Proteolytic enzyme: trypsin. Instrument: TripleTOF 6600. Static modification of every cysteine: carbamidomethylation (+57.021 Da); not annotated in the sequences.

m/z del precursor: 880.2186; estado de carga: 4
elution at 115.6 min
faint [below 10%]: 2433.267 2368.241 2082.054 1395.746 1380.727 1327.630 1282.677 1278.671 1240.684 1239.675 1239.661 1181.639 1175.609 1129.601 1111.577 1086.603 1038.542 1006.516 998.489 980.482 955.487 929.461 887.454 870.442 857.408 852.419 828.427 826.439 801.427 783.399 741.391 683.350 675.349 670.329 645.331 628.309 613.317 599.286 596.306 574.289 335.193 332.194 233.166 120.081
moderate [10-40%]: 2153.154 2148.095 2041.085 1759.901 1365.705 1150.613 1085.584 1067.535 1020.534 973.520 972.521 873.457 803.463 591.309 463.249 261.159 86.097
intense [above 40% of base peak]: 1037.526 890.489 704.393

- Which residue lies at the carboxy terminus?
  K (lysine).

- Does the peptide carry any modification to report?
  Yep: oxidation on M24.

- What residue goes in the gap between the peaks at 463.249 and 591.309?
  The spacing of 128.060 matches glutamine (Q), whose residue mass is 128.059.

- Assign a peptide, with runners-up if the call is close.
  FLAANQIDVLATLPTRDEAISQLM(+15.99)SVIQGATSK (prob. 99%)

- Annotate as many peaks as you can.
  890.489 -> y9 | 1037.526 -> y10 | 704.393 -> y7 | 1150.613 -> y11 | 86.097 -> Imm-L/I | 803.463 -> y8 | 591.309 -> y6 | 2148.095 -> y20 | 2153.154 -> b20 | 463.249 -> y5 | 1085.584 -> b10 | 1020.534 -> b19^2 | 261.159 -> b2 | 972.521 -> b9 | 873.457 -> b8 | 1365.705 -> y13 | 1111.577 -> b21-18^2 | 233.166 -> a2 | 120.081 -> Imm-F | 332.194 -> b3 | 574.289 -> y6-17 | 645.331 -> b6 | 628.309 -> b6-17 | 2368.241 -> b22 | 955.487 -> b9-17 | 2433.267 -> y23 | 335.193 -> y3 | 1278.671 -> y12 | 741.391 -> b7-17 | 1175.609 -> b22-18^2 | 683.350 -> y13^2 | 1380.727 -> y26^2 | 1239.675 -> b12-18

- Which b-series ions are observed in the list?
  b2, b3, b6, b8, b9, b10, b19, b20 and b22.